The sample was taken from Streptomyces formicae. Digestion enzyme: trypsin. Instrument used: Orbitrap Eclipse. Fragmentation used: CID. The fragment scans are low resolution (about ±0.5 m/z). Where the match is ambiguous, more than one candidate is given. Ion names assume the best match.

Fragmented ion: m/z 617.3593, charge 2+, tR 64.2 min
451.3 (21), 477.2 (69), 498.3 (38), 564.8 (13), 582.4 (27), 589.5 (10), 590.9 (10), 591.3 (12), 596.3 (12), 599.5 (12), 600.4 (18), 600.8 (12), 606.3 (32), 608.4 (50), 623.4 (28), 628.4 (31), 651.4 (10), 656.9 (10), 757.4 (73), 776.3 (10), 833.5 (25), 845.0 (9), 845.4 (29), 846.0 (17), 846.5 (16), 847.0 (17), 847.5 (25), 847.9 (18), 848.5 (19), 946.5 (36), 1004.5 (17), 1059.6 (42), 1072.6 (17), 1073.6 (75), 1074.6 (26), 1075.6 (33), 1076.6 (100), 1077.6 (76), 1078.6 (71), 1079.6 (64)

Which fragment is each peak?
* 628.4 = y(6)
* 757.4 = y(7)
* 477.2 = b(2)
* 606.3 = b(3)
* 776.3 = b(5)
* 833.5 = b(6)
* 946.5 = b(7)
* 1059.6 = b(8)
* 608.4 = precursor-H2O 2+

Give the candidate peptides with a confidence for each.
[+304.2071]-GDEVAGLIR
Conf.: high, 99%